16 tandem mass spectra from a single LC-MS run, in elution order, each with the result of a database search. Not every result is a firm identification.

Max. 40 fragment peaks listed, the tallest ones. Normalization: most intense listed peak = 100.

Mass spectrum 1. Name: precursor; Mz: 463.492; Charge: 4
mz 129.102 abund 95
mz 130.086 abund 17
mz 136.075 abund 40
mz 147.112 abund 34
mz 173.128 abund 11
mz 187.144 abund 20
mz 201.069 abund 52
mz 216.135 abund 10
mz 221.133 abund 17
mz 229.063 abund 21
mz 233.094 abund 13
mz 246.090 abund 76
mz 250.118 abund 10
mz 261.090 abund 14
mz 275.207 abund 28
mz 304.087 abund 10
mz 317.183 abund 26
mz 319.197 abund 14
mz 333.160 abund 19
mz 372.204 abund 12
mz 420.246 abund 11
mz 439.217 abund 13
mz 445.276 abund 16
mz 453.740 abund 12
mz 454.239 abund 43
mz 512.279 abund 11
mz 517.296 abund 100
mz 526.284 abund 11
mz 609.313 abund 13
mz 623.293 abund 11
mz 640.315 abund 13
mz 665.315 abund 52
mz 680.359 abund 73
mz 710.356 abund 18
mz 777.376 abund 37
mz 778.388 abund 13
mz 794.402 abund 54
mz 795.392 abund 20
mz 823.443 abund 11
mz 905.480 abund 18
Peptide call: KGWPGNSTVTLTHSHTK
Reliability: 98%
Modifications: none; Explained intensity: 28%; Order not shown by the fragments: K1-W3, P4-G5, S7-T8, V9-T10, H13-T16
Ion assignments: 129.102 y1-H2O, 454.239 y4-H2O, 147.112 y1, 710.356 y6, 130.086 y1-NH3, 640.315 b6, 609.313 y5, 372.204 b3, 453.740 y8-H2O²⁺, 512.279 y9²⁺, 823.443 y7, 623.293 b6-NH3, 526.284 b5

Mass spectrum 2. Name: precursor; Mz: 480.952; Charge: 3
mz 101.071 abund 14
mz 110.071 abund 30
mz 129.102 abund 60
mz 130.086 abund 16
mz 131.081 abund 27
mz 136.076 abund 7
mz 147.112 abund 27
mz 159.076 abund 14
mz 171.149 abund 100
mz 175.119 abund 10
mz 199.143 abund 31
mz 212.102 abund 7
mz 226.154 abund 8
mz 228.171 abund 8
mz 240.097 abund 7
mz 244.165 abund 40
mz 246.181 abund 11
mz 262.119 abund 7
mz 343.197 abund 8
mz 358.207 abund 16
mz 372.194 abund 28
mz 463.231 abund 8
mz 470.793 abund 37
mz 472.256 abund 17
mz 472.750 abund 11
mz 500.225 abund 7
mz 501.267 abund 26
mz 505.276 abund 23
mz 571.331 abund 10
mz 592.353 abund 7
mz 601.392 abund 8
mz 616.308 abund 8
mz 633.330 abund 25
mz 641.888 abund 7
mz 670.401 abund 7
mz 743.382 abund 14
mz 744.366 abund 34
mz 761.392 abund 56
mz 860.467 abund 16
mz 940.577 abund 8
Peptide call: SAVKDPNKELIVK
Reliability: 99%
Modifications: none; Explained intensity: 33%; Order not shown by the fragments: S1-A2, K4-D5, P6-K8, E9-I11
Ion assignments: 129.102 y1-H2O, 470.793 y8²⁺, 147.112 y1, 131.081 a2, 501.267 b5, 130.086 y1-NH3, 159.076 b2, 246.181 y2, 343.197 int. VKD, 601.392 y5, 940.577 y8, 228.171 y2-H2O, 641.888 y11²⁺, 592.353 y10²⁺
Likely also present: VVQQFNPK, 2+, precursor 480.27. Ions: 199.143 b2, 244.165 y2, 358.207 y3, 505.276 y4, 633.330 y5, 761.392 y6

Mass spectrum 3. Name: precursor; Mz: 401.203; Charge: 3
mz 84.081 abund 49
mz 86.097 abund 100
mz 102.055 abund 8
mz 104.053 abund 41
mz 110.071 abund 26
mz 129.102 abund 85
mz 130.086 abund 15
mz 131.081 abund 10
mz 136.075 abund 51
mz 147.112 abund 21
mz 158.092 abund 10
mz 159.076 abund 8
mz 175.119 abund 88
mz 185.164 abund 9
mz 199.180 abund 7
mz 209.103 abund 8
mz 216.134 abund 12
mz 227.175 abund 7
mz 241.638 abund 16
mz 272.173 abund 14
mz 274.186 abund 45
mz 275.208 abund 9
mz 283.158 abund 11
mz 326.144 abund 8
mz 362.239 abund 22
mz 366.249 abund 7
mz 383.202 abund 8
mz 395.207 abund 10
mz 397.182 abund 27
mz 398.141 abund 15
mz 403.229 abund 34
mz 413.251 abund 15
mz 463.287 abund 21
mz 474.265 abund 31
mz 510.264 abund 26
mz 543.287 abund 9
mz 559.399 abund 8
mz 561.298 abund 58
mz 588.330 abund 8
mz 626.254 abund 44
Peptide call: TSHALMSAEVR
Reliability: 99%
Modifications: none; Explained intensity: 54%; Order not shown by the fragments: T1-H3
Ion assignments: 86.097 imm(L/I), 175.119 y1, 561.298 y5, 274.186 y2, 104.053 imm(M), 403.229 y3, 474.265 y4, 397.182 b4, 510.264 b5, 110.071 imm(H), 158.092 y1-NH3, 131.081 int. SA-CO, 543.287 y5-H2O, 326.144 b3, 209.103 int. HA, 102.055 imm(E), 159.076 int. SA

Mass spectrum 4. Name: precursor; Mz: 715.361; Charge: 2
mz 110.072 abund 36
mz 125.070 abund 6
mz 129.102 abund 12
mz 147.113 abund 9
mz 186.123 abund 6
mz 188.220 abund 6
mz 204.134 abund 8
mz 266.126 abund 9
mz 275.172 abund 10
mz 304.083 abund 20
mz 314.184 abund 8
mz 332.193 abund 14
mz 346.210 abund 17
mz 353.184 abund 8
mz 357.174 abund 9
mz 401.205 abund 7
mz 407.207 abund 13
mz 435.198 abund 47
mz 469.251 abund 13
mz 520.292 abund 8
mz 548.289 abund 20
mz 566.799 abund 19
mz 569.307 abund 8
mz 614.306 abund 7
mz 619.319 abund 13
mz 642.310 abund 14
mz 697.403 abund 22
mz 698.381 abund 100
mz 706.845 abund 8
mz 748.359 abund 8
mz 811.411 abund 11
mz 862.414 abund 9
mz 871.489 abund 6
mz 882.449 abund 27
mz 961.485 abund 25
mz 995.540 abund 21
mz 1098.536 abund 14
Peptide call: [Gln->pyro-Glu]-QSVHLAENVHQGK
Reliability: 99%
Modifications: cyclisation to pyroglutamate on the N-terminus; Explained intensity: 62%; Order not shown by the fragments: Q1-V3
Ion assignments: 435.198 b4, 110.072 imm(H), 882.449 y8, 961.485 b9, 995.540 y9, 548.289 b5, 566.799 y10²⁺, 332.193 y3, 1098.536 b10, 642.310 b12²⁺, 407.207 a4, 469.251 y4, 619.319 b6, 129.102 y1-H2O, 811.411 y7, 862.414 b8, 266.126 int. HQ, 147.113 y1, 748.359 b7, 520.292 a5, 204.134 y2, 314.184 y3-H2O, 706.845 p-NH3²⁺, 186.123 y2-H2O

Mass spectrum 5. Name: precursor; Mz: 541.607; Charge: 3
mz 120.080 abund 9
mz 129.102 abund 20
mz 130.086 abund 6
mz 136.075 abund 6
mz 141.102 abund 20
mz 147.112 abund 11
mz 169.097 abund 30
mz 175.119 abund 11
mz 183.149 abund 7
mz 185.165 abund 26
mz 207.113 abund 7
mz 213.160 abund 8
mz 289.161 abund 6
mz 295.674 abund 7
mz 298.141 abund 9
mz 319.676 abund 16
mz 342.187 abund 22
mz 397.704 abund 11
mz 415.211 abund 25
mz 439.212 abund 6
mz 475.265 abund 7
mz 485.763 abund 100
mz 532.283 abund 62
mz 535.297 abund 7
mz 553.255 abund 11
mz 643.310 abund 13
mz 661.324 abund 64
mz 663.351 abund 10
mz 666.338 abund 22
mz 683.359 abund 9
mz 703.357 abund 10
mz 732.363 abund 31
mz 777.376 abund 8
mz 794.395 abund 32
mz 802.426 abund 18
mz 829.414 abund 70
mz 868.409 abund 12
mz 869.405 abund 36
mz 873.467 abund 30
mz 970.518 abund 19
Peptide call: MGLHNLQPAEGSVNR
Reliability: 99%
Modifications: none; Explained intensity: 52%; Order not shown by the fragments: M1-H4, S12-V13
Ion assignments: 829.414 y8, 661.324 y6, 532.283 y5, 794.395 b7, 732.363 y7, 169.097 int. PA, 415.211 y8²⁺, 666.338 b6, 141.102 int. PA-CO, 643.310 y6-H2O, 175.119 y1, 553.255 b5, 397.704 b7²⁺, 298.141 int. PAE, 777.376 b7-NH3, 475.265 y4, 289.161 y2, 439.212 b4
Likely also present: IPAVQEAVEK, 2+, precursor 542.31. Ions: 147.112 y1, 703.357 y6, 802.426 y7, 873.467 y8, 970.518 y9

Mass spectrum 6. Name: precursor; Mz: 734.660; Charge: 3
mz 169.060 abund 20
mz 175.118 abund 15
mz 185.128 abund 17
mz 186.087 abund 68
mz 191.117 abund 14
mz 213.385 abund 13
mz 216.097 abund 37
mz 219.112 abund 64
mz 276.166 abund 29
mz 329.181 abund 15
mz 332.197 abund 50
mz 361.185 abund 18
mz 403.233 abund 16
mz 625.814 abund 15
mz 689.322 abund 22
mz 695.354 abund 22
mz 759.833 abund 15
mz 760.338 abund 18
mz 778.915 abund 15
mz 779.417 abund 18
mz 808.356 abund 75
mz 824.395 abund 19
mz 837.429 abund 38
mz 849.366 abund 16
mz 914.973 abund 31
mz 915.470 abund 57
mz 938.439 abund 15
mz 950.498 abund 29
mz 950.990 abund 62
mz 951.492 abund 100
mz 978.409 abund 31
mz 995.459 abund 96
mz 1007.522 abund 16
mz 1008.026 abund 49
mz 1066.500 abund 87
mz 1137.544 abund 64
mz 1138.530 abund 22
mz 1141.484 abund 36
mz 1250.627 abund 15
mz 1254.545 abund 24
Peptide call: ANSGGQAPPEFMSTHPSNDTR isolated at M+1
Reliability: 70%
Could also be: ANSGGEAPPEFMSTHPSNDTR - 20%
Ion assignments for the leading candidate: 808.356 y14²⁺, 186.087 b2, 276.166 y2, 689.322 y6, 169.060 b2-NH3, 760.338 y13²⁺ M+1, 759.833 y13²⁺, 175.118 y1

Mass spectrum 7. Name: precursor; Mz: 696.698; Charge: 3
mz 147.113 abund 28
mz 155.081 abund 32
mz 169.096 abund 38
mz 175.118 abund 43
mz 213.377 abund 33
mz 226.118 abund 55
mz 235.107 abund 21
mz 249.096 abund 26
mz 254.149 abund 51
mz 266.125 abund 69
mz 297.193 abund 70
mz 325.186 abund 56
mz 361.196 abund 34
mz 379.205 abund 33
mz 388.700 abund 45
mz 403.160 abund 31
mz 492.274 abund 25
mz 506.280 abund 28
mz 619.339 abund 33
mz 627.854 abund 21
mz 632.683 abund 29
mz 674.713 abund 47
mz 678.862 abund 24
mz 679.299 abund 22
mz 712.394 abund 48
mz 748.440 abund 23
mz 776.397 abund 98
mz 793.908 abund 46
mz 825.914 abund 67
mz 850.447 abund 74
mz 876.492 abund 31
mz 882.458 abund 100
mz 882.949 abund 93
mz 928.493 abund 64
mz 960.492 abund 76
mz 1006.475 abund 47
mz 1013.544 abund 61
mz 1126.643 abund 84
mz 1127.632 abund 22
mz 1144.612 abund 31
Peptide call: APGVIYREPVTEPM[Oxidation]QSGIK
Reliability: 90%
Modifications: oxidation on M14; Explained intensity: 53%; Order not shown by the fragments: A1-P2, Y6-P9, T11-E12, P13-I18
Ion assignments: 882.458 y15²⁺, 776.397 y7, 960.492 y17²⁺, 850.447 y15-CH4SO²⁺, 297.193 a4, 825.914 y14²⁺, 928.493 y17-CH4SO²⁺, 325.186 b4, 226.118 b3, 254.149 int. PGV, 712.394 y7-CH4SO, 1006.475 y9, 793.908 y14-CH4SO²⁺, 388.700 y7²⁺, 169.096 b2, 147.113 y1, 492.274 b9²⁺

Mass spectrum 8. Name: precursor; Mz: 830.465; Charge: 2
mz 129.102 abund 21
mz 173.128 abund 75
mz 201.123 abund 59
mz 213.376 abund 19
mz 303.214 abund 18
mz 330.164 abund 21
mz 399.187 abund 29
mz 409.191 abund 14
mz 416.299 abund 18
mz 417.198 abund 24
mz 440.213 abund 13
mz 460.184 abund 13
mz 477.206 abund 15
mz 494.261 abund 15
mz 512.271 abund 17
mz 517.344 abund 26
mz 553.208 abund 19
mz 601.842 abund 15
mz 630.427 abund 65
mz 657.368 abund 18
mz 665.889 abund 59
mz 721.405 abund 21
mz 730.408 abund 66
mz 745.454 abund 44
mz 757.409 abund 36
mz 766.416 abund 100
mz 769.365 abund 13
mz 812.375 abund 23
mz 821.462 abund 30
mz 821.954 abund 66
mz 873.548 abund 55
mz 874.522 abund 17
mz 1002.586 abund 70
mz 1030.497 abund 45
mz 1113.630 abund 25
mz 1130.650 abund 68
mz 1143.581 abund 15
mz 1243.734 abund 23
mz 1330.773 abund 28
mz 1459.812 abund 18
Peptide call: SLESLQEKDLTIRK
Reliability: 99%
Modifications: none; Explained intensity: 80%; Order not shown by the fragments: S1-L2
Ion assignments: 173.128 a2, 1002.586 y8, 1130.650 y9, 730.408 y12²⁺, 821.954 p-NH3²⁺, 630.427 y5, 665.889 y11²⁺, 201.123 b2, 873.548 y7, 1030.497 b9, 745.454 y6, 757.409 b13²⁺, 821.462 p-H2O²⁺, 399.187 b4-H2O, 1330.773 y11, 517.344 y4, 1113.630 y9-NH3, 417.198 b4, 1243.734 y10, 129.102 y1-H2O, 721.405 y12-H2O²⁺, 330.164 b3, 303.214 y2, 657.368 y11-NH3²⁺, 1459.812 y12, 416.299 y3, 512.271 b5-H2O, 1143.581 b10, 769.365 b7-H2O

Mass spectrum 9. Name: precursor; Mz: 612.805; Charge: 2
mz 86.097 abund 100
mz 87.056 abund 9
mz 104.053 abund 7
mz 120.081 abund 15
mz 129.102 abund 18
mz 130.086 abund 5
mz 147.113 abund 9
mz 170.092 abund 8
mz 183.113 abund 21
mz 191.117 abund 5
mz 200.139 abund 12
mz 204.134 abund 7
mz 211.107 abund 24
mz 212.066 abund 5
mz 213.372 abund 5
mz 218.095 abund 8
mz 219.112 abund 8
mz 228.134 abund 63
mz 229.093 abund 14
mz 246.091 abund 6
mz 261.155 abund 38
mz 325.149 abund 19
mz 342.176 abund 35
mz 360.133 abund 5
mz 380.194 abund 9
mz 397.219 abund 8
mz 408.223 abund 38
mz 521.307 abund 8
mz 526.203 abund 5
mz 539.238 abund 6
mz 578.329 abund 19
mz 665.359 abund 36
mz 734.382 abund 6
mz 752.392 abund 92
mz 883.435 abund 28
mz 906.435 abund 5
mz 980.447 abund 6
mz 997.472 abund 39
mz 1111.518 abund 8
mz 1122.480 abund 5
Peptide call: LNNMSSGLFGGK
Reliability: 99%
Modifications: none; Explained intensity: 88%; Order not shown by the fragments: none
Ion assignments: 86.097 imm(L/I), 752.392 y8, 228.134 b2, 997.472 y10, 408.223 y4, 261.155 y3, 665.359 y7, 342.176 b3, 883.435 y9, 211.107 b2-NH3, 578.329 y6, 325.149 b3-NH3, 129.102 y1-H2O, 120.081 imm(F), 229.093 int. NN, 200.139 a2, 147.113 y1, 87.056 imm(N), 1111.518 y11, 521.307 y5, 218.095 int. NM-CO, 204.134 y2, 104.053 imm(M), 980.447 y10-NH3, 246.091 int. NM, 734.382 y8-H2O, 130.086 y1-NH3, 360.133 int. NNM

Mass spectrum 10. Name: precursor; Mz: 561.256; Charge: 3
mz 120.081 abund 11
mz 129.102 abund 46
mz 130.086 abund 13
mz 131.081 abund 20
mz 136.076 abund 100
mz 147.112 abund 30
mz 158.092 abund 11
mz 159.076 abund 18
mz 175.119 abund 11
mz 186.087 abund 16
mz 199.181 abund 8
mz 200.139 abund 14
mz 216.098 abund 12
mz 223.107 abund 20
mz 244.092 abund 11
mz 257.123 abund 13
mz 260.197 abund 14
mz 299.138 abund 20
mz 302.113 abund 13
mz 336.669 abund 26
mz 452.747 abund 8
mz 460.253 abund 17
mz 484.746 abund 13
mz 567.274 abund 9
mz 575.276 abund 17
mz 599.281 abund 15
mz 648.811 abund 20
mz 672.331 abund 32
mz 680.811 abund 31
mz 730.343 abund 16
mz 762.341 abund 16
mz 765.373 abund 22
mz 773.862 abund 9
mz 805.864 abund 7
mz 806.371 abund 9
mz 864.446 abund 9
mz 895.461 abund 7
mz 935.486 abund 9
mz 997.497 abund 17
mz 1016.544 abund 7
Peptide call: ASYYNDFREM[Oxidation]LEK
Reliability: 98%
Modifications: oxidation on M10; Explained intensity: 53%; Order not shown by the fragments: N5-D6, F7-E12
Ion assignments: 136.076 imm(Y), 129.102 y1-H2O, 680.811 y10²⁺, 147.112 y1, 131.081 a2, 648.811 y10-CH4SO²⁺, 159.076 b2, 730.343 y11-CH4SO²⁺, 762.341 y11²⁺, 599.281 y9²⁺, 130.086 y1-NH3, 484.746 y7²⁺, 120.081 imm(F), 806.371 y12²⁺ M+1, 773.862 y12-CH4SO²⁺, 452.747 y7-CH4SO²⁺, 805.864 y12²⁺

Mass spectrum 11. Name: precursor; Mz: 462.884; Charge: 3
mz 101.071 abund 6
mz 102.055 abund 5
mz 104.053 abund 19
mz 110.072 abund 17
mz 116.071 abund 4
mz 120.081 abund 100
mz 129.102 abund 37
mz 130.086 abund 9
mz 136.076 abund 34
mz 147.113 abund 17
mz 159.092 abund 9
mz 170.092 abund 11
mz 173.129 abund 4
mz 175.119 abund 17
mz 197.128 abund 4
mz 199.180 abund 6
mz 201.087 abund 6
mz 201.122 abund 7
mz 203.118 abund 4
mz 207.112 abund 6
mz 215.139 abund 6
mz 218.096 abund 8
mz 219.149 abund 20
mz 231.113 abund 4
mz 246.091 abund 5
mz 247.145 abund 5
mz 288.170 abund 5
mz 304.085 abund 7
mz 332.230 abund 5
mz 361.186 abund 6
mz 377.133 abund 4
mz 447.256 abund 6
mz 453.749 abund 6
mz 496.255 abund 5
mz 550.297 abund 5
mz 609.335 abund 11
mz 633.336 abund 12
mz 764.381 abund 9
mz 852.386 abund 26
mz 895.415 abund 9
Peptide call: FVNMMMWDGKK
Reliability: 99%
Modifications: none; Explained intensity: 58%; Order not shown by the fragments: F1-V2, G9-K10
Ion assignments: 120.081 imm(F), 129.102 y1-H2O, 219.149 a2, 104.053 imm(M), 147.113 y1, 633.336 y5, 130.086 y1-NH3, 159.092 imm(W), 895.415 y7, 764.381 y6, 218.096 int. NM-CO, 361.186 b3, 447.256 y4, 246.091 int. NM, 247.145 b2, 332.230 y3, 377.133 int. NMM

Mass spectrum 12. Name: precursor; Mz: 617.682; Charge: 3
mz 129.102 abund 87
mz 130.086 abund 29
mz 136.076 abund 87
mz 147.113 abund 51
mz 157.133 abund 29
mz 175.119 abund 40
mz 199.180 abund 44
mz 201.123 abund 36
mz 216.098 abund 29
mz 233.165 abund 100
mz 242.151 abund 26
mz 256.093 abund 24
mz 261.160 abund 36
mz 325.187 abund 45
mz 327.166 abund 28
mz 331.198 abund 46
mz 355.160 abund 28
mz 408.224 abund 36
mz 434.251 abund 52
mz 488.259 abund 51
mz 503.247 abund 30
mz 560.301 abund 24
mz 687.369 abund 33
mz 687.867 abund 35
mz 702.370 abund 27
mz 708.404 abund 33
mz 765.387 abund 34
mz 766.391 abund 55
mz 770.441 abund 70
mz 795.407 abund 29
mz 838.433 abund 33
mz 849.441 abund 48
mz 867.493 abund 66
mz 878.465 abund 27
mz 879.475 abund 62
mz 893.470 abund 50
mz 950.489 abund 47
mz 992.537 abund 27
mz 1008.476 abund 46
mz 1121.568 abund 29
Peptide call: VSIQLTIDNPPILEGNK
Reliability: 90%
Modifications: none; Explained intensity: 22%; Order not shown by the fragments: V1-N9, P11-I12, L13-N16
Ion assignments: 129.102 y1-H2O, 770.441 y7, 867.493 y8, 434.251 y8²⁺, 147.113 y1, 130.086 y1-NH3, 560.301 y5

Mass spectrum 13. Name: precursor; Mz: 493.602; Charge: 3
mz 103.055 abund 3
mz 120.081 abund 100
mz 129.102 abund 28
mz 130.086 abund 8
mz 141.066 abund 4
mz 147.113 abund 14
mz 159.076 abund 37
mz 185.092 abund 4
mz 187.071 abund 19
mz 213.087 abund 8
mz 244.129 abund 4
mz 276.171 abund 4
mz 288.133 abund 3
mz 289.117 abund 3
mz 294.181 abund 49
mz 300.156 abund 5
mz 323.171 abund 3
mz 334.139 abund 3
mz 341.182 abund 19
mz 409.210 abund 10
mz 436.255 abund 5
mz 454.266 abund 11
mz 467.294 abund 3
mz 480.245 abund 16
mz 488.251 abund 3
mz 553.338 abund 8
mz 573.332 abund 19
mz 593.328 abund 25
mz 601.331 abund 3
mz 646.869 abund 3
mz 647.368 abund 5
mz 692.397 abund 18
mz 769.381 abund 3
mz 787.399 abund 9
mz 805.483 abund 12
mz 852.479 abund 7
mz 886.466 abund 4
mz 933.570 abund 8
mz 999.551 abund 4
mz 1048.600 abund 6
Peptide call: DAFPDKLVLADFK
Reliability: 99%
Modifications: none; Explained intensity: 94%; Order not shown by the fragments: D1-A2
Ion assignments: 120.081 imm(F), 294.181 y2, 159.076 a2, 129.102 y1-H2O, 593.328 y5, 341.182 int. PDK, 187.071 b2, 573.332 y10²⁺, 692.397 y6, 480.245 y4, 147.113 y1, 805.483 y7, 454.266 int. PDKL, 409.210 y3, 787.399 b7, 130.086 y1-NH3, 213.087 int. PD, 553.338 int. PDKLV, 933.570 y8, 1048.600 y9, 300.156 int. LAD, 647.368 y11²⁺ M+1, 276.171 y2-H2O, 999.551 b9, 244.129 int. DK, 185.092 int. PD-CO, 886.466 b8, 488.251 int. FPDK, 646.869 y11²⁺, 769.381 b7-H2O, 467.294 y8²⁺, 334.139 b3

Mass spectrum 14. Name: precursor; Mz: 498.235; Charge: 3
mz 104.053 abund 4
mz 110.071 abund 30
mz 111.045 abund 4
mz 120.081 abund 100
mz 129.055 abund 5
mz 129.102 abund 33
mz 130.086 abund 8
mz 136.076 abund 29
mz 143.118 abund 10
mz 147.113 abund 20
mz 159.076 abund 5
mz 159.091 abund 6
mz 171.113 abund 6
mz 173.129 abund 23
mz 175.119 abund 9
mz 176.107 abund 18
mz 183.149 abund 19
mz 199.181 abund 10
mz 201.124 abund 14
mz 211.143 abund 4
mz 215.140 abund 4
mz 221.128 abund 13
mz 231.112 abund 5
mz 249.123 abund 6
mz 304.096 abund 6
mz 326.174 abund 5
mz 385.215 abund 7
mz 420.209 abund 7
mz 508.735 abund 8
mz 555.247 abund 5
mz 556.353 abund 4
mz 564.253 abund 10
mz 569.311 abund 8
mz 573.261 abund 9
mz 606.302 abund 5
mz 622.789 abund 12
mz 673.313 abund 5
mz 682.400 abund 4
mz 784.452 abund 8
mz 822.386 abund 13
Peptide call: FTVEGHTDSVGSEK
Reliability: 99%
Modifications: none; Explained intensity: 64%; Order not shown by the fragments: G5-H6, T7-D8, S9-V10, G11-E13
Ion assignments: 120.081 imm(F), 129.102 y1-H2O, 110.071 imm(H), 173.129 int. TV-CO, 147.113 y1, 201.124 int. TV, 221.128 a2, 822.386 y8, 622.789 y12²⁺, 564.253 y11-H2O²⁺, 573.261 y11²⁺, 508.735 y10²⁺, 130.086 y1-NH3, 420.209 y4, 249.123 b2, 231.112 b2-H2O, 673.313 y13²⁺, 606.302 y6

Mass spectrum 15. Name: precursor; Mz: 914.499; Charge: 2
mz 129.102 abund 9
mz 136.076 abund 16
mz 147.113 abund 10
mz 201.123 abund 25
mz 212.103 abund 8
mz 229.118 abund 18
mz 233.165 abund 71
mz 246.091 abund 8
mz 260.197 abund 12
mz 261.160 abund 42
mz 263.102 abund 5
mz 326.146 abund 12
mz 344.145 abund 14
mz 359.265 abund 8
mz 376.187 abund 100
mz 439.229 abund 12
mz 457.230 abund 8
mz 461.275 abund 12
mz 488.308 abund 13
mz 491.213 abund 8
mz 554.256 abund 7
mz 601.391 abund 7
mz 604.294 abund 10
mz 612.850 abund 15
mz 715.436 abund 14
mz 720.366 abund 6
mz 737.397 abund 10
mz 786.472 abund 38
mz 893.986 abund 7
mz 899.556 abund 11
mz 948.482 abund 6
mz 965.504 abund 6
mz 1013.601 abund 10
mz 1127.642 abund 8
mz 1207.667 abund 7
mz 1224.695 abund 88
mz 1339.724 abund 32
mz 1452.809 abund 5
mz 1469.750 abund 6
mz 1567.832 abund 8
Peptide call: FLDIDPNNIANIEVLK
Reliability: 99%
Modifications: none; Explained intensity: 86%; Order not shown by the fragments: F1-L2
Ion assignments: 376.187 b3, 1224.695 y11, 233.165 a2, 261.160 b2, 786.472 y7, 1339.724 y12, 201.123 int. LD-CO, 229.118 int. LD, 612.850 y11²⁺, 344.145 int. DID, 715.436 y6, 488.308 y4, 260.197 y2, 326.146 int. PNN, 439.229 int. PNNI, 899.556 y8, 604.294 b5, 1013.601 y9, 147.113 y1, 129.102 y1-H2O, 359.265 y3, 1127.642 y10, 1567.832 y14, 457.230 int. LDID, 212.103 int. PN, 1207.667 y11-NH3, 601.391 y5, 1452.809 y13

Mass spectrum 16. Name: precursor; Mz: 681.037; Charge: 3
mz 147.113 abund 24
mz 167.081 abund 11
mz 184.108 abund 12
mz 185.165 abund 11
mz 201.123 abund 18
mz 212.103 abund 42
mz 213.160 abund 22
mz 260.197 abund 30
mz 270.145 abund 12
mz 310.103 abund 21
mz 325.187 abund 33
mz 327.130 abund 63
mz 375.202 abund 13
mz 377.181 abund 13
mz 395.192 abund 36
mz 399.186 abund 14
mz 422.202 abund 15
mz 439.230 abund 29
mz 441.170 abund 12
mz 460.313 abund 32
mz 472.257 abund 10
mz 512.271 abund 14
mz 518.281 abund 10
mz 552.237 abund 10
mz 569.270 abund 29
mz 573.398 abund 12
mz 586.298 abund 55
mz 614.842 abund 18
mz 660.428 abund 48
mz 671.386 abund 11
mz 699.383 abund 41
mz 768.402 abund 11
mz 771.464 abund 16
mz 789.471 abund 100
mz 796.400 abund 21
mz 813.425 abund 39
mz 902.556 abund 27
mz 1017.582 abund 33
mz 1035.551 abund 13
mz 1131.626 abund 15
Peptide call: NPLNFINPNDIESISILK
Reliability: 99%
Modifications: none; Explained intensity: 80%; Order not shown by the fragments: N1-P2, S15-I16
Ion assignments: 789.471 y7, 327.130 int. PND, 586.298 b5, 660.428 y6, 212.103 b2, 699.383 b6, 813.425 b7, 1017.582 y9, 325.187 b3, 460.313 y4, 260.197 y2, 439.230 b4, 569.270 b5-NH3, 902.556 y8, 147.113 y1, 796.400 b7-NH3, 201.123 int. SI, 614.842 y11²⁺, 771.464 y7-H2O, 1131.626 y10, 422.202 b4-NH3, 375.202 int. LNF, 184.108 a2, 573.398 y5, 441.170 int. NPND, 671.386 a6, 472.257 int. PLNF

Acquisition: Taxon: Maribacter sp. MAR_2009_72. Sample conditions: strain: MAR_2009_72 (DSM 29384); material: cells; medium: HaHa_100V with 0.3 g/L casamino acids; treatment: galactose; dose: 2 g/L; time: harvest at OD600 0.25. Peptides were generated by digestion with trypsin. Mass spectrometer: Q Exactive HF. Fragmentation method: HCD.